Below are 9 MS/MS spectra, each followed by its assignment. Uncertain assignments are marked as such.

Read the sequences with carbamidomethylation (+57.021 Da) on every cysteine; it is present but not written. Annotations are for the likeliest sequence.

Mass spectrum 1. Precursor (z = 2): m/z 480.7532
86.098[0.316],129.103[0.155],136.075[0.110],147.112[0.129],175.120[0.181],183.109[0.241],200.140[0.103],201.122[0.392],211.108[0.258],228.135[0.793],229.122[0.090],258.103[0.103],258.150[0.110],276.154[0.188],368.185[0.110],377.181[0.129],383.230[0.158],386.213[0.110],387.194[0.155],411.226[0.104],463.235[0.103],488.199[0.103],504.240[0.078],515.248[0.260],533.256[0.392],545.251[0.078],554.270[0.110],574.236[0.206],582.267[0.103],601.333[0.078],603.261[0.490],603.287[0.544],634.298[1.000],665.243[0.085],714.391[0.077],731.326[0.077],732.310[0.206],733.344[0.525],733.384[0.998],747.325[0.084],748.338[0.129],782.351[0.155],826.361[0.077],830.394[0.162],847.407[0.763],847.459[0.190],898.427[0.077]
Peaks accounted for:
* 147.112 = y1+ +K
* 276.154 = y2+ +E
* 533.256 = y4+ +EQ
* 634.298 = y5+ +T
* 733.384 = y6+ +V
* 847.407 = y7+ +N
* 228.135 = b2+ +LN
* 129.103 = y1-H2O+
* 387.194 = y3-NH3+
* 515.248 = y4-H2O+
* 830.394 = y7-NH3+
* 211.108 = b2-NH3+
* 411.226 = b4-NH3+
* 200.140 = a2+
* 201.122 = int. VT
* 488.199 = int. TEQE
* 86.098 = L/I immonium
Best match: LNVTEQEK
ID confidence: 95%

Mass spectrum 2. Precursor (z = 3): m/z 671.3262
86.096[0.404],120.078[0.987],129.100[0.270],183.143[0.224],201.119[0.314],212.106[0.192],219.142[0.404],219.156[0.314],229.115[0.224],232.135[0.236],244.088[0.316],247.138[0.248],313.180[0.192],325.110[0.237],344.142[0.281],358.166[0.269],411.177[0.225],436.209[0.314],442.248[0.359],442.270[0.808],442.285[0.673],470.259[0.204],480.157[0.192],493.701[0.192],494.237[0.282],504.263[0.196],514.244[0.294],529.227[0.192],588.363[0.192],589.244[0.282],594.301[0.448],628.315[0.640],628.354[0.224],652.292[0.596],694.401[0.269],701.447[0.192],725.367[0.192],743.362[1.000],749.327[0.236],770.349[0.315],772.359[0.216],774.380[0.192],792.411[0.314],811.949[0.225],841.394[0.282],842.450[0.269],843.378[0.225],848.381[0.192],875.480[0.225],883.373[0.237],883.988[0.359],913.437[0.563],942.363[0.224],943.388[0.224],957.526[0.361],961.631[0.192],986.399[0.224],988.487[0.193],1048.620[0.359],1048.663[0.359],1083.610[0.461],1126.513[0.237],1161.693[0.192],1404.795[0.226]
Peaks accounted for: none
Best match: not identified

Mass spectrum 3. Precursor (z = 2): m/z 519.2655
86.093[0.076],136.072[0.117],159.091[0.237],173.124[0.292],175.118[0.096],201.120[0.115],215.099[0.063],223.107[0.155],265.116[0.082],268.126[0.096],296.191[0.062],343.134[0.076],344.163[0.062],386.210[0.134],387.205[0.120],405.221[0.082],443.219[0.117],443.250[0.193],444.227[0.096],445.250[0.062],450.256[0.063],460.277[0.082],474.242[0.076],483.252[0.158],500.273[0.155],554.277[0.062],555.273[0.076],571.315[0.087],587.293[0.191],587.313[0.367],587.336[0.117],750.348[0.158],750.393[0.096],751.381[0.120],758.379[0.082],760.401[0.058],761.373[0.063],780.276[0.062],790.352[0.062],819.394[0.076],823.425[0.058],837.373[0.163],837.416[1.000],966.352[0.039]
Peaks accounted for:
* 175.118 = y1+ +R
* 500.273 = y4+ +PVE
* 587.313 = y5+ +S
* 750.393 = y6+ +Y
* 837.416 = y7+ +S
* 201.120 = b2+ +SL
* 386.210 = y3-NH3+
* 483.252 = y4-NH3+
* 819.394 = y7-H2O+
Best match: SLSYSPVER
ID confidence: 85%

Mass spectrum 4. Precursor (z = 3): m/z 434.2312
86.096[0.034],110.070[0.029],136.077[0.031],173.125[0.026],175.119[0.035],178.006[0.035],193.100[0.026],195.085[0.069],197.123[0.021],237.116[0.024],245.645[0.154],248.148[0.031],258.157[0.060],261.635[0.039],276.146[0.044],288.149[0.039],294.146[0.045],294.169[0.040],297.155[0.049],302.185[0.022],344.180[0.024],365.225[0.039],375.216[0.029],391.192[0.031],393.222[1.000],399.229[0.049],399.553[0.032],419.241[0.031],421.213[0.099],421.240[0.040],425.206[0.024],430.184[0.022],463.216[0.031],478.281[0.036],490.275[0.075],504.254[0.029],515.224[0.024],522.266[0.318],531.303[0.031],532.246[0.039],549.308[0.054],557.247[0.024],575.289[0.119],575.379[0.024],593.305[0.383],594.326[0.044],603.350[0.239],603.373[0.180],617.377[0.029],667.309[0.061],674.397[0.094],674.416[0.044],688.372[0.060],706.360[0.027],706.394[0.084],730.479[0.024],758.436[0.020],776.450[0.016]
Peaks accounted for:
* 175.119 = y1+ +R
* 575.289 = y4+ +EDR
* 688.372 = y5+ +L
* 288.149 = b2+ +RM
* 86.096 = L/I immonium
Best match: RMVEPLEDRR
ID confidence: 50%

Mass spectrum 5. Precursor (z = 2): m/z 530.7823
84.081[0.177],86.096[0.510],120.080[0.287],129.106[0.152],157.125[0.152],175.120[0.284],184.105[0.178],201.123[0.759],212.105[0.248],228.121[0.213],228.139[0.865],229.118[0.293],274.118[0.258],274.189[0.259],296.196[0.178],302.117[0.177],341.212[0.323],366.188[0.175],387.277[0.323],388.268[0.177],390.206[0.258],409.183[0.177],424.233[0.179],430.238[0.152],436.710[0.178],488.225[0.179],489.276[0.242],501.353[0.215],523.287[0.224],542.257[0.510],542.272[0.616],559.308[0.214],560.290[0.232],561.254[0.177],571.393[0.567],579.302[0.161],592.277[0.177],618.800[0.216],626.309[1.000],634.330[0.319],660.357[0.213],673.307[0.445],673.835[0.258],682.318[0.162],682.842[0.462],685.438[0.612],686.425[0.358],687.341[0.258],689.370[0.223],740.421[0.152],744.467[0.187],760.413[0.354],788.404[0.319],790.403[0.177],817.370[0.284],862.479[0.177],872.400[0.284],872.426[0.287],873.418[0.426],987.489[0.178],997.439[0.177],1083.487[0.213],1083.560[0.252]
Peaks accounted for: none
Best match: none found

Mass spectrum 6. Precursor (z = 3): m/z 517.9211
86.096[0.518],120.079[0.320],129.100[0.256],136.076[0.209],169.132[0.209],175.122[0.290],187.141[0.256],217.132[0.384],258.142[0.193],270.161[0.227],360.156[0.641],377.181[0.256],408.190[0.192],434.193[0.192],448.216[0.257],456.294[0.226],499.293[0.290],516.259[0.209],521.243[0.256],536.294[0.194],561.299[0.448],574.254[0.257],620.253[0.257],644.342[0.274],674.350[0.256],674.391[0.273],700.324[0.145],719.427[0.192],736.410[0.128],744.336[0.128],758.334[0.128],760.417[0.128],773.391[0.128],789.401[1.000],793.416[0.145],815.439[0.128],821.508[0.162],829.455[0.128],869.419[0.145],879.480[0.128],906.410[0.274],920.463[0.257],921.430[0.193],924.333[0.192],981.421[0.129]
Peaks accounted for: none
Best match: unidentified

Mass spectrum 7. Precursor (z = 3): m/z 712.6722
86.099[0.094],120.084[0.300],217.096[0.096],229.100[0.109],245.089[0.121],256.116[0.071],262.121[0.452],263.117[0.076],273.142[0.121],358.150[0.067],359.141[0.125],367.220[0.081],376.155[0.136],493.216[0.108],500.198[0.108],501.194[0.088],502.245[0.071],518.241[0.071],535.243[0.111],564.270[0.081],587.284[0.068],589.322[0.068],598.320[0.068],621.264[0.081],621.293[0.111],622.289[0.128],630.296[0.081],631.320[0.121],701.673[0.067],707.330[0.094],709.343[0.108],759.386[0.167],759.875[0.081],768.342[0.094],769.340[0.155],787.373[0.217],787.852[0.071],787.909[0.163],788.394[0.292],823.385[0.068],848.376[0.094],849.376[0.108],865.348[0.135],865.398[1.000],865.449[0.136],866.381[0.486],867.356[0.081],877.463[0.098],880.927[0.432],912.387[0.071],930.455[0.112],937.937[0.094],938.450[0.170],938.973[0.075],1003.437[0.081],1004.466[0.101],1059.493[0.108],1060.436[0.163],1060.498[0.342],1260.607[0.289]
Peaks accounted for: none
Best match: no peptide assigned

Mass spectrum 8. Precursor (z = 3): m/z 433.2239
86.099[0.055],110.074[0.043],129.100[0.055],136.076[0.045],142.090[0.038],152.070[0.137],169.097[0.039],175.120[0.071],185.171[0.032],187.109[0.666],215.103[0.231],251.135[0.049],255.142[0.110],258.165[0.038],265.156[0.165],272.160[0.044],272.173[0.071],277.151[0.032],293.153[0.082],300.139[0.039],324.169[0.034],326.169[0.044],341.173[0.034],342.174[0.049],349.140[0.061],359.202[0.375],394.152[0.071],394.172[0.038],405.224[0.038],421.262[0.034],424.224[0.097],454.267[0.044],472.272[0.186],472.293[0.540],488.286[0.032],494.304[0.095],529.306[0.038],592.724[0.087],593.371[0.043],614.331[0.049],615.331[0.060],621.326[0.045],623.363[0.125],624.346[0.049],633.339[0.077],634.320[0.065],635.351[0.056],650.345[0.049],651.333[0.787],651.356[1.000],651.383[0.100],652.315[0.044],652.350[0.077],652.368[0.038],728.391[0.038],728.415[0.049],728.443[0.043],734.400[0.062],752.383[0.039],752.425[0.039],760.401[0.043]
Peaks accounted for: none
Best match: unknown

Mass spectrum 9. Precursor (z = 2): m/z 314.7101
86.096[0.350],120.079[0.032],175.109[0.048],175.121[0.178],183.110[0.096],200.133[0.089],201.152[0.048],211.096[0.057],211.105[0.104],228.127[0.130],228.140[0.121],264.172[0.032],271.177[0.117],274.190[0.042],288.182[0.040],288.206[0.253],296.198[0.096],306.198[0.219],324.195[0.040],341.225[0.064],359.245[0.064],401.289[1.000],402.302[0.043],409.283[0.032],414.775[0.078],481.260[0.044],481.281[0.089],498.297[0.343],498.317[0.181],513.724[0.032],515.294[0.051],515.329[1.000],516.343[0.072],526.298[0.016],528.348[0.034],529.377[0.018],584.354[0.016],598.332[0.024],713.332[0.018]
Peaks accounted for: none
Best match: no confident match

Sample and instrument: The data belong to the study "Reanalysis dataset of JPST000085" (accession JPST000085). Sampled organism(s): Homo sapiens. Proteolytic enzyme: trypsin. Acquisition instrument: TripleTOF 5600.